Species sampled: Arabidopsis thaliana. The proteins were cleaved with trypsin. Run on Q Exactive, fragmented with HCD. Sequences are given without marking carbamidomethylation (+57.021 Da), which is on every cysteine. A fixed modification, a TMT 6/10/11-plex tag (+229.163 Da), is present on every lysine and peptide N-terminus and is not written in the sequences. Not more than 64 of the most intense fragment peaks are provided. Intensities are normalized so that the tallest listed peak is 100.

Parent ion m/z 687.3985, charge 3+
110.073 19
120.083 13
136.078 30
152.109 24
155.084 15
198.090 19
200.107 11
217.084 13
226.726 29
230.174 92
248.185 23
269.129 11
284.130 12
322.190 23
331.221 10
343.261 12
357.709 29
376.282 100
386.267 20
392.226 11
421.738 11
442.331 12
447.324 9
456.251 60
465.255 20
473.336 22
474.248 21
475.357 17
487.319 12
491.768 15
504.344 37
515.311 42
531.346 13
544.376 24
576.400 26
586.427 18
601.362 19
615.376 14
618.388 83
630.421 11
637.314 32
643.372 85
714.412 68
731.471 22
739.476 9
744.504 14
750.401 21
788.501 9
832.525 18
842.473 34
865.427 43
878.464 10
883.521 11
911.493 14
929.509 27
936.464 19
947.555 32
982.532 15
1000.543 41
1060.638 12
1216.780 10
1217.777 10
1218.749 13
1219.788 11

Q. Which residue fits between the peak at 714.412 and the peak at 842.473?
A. The residue mass of glutamine (Q) is 128.059, which matches the gap of 128.061.

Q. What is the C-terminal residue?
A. It is lysine (K).

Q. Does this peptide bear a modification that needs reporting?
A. No modification to report.

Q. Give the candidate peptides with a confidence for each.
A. GVEQAQSAIDTLNQK - 99%

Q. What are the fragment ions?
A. 200.107 [internal-QA]; 217.084 [internal-DT]; 230.174 [cleaved tag]; 376.282 [y1]; 386.267 [b2]; 487.319 [a3]; 504.344 [y2]; 515.311 [b3]; 601.362 [y3-17]; 615.376 [a4]; 618.388 [y3]; 643.372 [b4]; 714.412 [b5]; 731.471 [y4]; 832.525 [y5]; 842.473 [b6]; 911.493 [b7-18]; 929.509 [b7]; 947.555 [y6]; 982.532 [b8-18]; 1000.543 [b8]; 1060.638 [y7]

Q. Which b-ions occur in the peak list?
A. b2, b3, b4, b5, b6, b7 and b8.

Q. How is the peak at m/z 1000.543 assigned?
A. Peak at m/z 1000.543, assigned b8: the first 8 residues (GVEQAQSA), charge 1+.